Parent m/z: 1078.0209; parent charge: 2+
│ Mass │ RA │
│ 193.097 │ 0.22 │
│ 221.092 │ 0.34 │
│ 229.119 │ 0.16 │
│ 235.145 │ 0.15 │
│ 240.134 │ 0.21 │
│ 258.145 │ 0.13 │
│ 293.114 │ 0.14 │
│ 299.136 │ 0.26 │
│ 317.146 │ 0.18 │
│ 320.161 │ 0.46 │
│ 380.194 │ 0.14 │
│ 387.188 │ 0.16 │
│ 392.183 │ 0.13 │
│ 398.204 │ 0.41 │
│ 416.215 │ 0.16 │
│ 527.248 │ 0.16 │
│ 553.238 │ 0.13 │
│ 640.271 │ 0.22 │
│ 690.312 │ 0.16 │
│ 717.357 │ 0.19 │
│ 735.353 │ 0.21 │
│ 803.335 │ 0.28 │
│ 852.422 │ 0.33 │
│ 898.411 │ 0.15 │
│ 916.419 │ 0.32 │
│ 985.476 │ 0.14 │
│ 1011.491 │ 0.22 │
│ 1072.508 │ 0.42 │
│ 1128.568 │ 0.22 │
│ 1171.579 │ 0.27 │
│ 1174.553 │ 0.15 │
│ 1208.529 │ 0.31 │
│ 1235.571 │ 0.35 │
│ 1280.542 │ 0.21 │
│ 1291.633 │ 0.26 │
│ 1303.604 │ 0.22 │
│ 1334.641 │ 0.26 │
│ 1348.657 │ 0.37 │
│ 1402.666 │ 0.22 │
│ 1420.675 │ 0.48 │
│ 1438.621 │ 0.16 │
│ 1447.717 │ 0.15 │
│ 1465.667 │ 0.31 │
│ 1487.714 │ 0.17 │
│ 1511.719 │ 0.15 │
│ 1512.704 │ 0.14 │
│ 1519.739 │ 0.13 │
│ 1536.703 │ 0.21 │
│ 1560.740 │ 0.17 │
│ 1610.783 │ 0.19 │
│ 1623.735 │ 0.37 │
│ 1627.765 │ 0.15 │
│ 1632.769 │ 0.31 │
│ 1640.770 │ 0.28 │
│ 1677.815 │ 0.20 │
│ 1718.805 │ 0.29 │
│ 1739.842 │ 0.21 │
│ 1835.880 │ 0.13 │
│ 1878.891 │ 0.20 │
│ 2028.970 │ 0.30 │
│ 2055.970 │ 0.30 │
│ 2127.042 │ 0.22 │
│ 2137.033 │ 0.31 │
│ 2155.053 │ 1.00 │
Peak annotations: none
Potential peptides: unknown
Observed mass: 2154.027 Da

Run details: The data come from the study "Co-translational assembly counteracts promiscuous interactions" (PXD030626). Species of origin: Saccharomyces cerevisiae. The study asks whether structural motifs in yeast nucleoporins drive co-translational assembly of nuclear pore subcomplexes. Quantitative mass spectrometry of StrepII-tagged Nsp1 pull-downs compared complex composition between Nup57 wild-type and Nup57 mutant strains (alpha-beta domain deletion and CCS1 chimeras with Nup82). The proteins underwent trypsin digestion. MS used: Orbitrap Fusion Lumos. The software merged each recognised isotope cluster into one peak at charge 1.